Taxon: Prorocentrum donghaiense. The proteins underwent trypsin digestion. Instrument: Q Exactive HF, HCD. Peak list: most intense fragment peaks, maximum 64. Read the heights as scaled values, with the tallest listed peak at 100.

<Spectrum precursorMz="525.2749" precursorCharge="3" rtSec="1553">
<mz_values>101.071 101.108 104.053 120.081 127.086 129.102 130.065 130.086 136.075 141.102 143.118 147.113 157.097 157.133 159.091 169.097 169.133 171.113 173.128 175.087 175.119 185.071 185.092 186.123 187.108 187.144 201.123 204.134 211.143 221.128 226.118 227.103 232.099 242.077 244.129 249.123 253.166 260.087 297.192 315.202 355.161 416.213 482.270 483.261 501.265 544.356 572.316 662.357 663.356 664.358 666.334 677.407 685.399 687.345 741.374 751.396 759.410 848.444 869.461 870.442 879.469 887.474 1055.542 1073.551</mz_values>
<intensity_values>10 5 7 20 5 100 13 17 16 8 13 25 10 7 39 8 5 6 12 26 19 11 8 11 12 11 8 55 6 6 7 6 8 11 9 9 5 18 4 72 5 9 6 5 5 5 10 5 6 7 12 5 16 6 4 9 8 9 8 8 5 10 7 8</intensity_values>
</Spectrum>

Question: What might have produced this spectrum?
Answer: KDGSLWW[+15.9949]LRPDGK 90%

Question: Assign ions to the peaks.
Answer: 101.108 = a1, 129.102 = y1-H2O, 130.086 = y1-NH3, 147.113 = y1, 159.091 = imm. W, 186.123 = y2-H2O, 187.108 = y2-NH3, 204.134 = y2, 226.118 = b2-H2O, 227.103 = b2-NH3, 242.077 = int. DGS-H2O, 244.129 = b2, 260.087 = int. DGS, 416.213 = y4, 482.270 = int. LRPD, 483.261 = b5-H2O, 501.265 = b5, 572.316 = y5, 685.399 = y6, 687.345 = b6, 869.461 = y7-H2O, 870.442 = y7-NH3, 887.474 = y7, 1055.542 = y8-H2O, 1073.551 = y8

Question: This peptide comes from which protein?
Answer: methionine adenosyltransferase (PCOR1329_LOCUS9940, A0ABN9Q9A3, Prorocentrum cordatum), residues 221 to 233 (other genes whose proteins hold it: 11).